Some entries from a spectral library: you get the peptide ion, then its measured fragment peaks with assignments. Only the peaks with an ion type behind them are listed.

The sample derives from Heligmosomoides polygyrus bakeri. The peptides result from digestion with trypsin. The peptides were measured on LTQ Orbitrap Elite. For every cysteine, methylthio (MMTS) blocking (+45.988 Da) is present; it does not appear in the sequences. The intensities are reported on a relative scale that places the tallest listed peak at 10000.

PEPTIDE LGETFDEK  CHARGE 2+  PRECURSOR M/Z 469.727
{102.054, 466} immonium E
{120.080, 323} immonium F
{143.117, 780} a2
{147.112, 436} y1
{171.112, 2095} b2
{187.071, 331} int(GE)
{213.089, 176} int(ET-H2O)
{231.097, 122} int(ET)
{245.077, 138} int(DE)
{258.145, 1068} y2-H2O
{263.104, 148} int(FD)
{272.161, 135} a3
{276.156, 1815} y2
{288.119, 400} int(GET)
{300.156, 482} b3
{364.151, 433} int(TFD)
{391.182, 1285} y3
{404.180, 127} y7-H2O^2
{493.195, 244} int(ETFD)
{538.252, 1159} y4
{621.282, 146} y5-H2O
{639.300, 2407} y5
{750.332, 552} y6-H2O
{768.342, 2140} y6
{807.354, 999} y7-H2O
{825.363, 10000} y7
Conf.: 99%

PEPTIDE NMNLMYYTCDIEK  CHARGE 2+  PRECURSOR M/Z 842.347
{104.052, 725} immonium M
{136.075, 828} immonium Y
{147.112, 826} y1
{218.095, 4792} a2
{246.090, 9976} b2
{258.144, 655} y2-H2O
{276.155, 1172} y2
{295.110, 338} int(MY)
{343.107, 1454} b3-NH3
{360.134, 7456} b3
{366.079, 479} int(TCD)
{389.240, 1057} y3
{445.224, 912} a4
{456.191, 743} b4-NH3
{473.219, 4119} b4
{504.268, 925} y4
{529.144, 744} int(YTCD)
{653.264, 1721} y5
{754.311, 3538} y6
{917.375, 6167} y7
{1080.437, 10000} y8
{1211.477, 8501} y9
{1324.563, 3242} y10
{1421.576, 555} y11-NH3
{1438.604, 3721} y11
Conf.: 99%

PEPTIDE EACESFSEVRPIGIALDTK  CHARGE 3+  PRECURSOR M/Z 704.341
{102.054, 972} a1
{120.080, 493} immonium F
{147.112, 750} y1
{173.092, 2749} a2
{201.088, 2401} b2
{248.160, 3191} y2
{279.046, 1898} int(CE)
{332.073, 1246} b3-H2O
{348.068, 468} int(CES-H2O)
{350.085, 557} b3
{363.185, 688} y3
{366.079, 613} int(CES)
{461.116, 585} b4-H2O
{476.272, 349} y4
{542.331, 1044} y10^2
{591.865, 1708} y11^2
{656.386, 1516} y12^2
{690.899, 318} y13-H2O^2
{699.902, 6699} y13^2
{717.417, 355} y7
{773.436, 5796} y14^2
{807.945, 719} y15-H2O^2
{816.952, 10000} y15^2
{872.465, 1577} y16-H2O^2
{881.473, 3848} y16^2
{927.553, 681} y9
{946.967, 416} y17-H2O^2
{955.971, 6030} y17^2
{991.491, 926} y18^2
Conf.: 99%

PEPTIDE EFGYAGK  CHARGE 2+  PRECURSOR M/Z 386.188
{102.055, 726} a1
{120.080, 4204} immonium F
{136.075, 7508} immonium Y
{147.112, 2332} y1
{193.097, 2775} int(GY-CO)
{204.134, 9111} y2
{219.621, 366} y4^2
{221.092, 1055} int(GY)
{235.107, 246} int(YA)
{249.124, 3730} a2
{259.108, 2960} b2-H2O
{275.171, 9106} y3
{292.129, 497} int(GYA)
{321.666, 857} y6^2
{349.152, 325} int(GYAG)
{438.235, 1811} y4
{479.193, 275} b4-H2O
{495.256, 10000} y5
{642.325, 834} y6
Conf.: 99%